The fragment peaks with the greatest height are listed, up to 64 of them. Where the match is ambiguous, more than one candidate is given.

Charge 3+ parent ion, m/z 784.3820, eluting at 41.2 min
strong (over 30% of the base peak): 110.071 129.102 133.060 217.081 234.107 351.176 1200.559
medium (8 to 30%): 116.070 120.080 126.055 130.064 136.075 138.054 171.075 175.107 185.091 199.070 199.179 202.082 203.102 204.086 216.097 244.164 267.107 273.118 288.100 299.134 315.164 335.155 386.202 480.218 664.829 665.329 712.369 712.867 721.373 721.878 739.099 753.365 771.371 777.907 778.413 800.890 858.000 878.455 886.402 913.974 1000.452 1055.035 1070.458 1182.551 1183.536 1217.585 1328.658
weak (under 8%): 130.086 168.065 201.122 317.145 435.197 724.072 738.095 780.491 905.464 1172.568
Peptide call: VNHEKYDNSLKIISNASCTTN
Estimated confidence: high, 99%
Runners-up: nothing close
Modifications: none; Precursor mass error: +0.8 ppm; Share of listed intensity explained: 68%; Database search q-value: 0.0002; Order not fixed by the main ion series: V1-H3, K5-Y6, S9-L10, S14-N15, S17-C18
Peak annotations: 133.060 y(1); 234.107 y(2); 351.176 b(3); 110.071 imm H; 1200.559 b(10); 217.081 y(2)-17; 480.218 b(4); 136.075 imm Y; 185.091 int TT-18; 273.118 int SNA; 721.878 b(12)^2+ 13C; 203.102 int TT; 216.097 y(2)-18; 721.373 b(12)^2+; 1183.536 b(10)-17; 913.974 b(16)^2+; 202.082 int NS; 665.329 b(11)^2+ 13C; 664.829 b(11)^2+; 886.402 b(7); 712.867 b(12)-18^2+ 13C; 335.155 y(3); 386.202 int ISNA; 778.413 b(13)^2+ 13C; 1328.658 b(11); 1182.551 b(10)-18; 1000.452 b(8); 267.107 int HE; 777.907 b(13)^2+; 175.107 int TT-28; 878.455 b(15)^2+; 712.369 b(12)-18^2+; 315.164 int NSL; 771.371 b(6); 753.365 b(6)-18; 1070.458 b(9)-17; 201.122 int SL; 1172.568 a(10); 317.145 y(3)-18; 905.464 b(16)-17^2+

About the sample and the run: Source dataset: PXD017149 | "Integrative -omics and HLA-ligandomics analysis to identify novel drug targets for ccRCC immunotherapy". The biological material was derived from Homo sapiens. Recorded for this sample: material: tumor tissue; clinical group: clear cell renal cell carcinoma; extract: HLA class II peptides (Tü39 and L243 immunoprecipitation). No digest: the peptides were measured without adding a protease. Peptides were fragmented with HCD and the spectra were recorded on LTQ Orbitrap.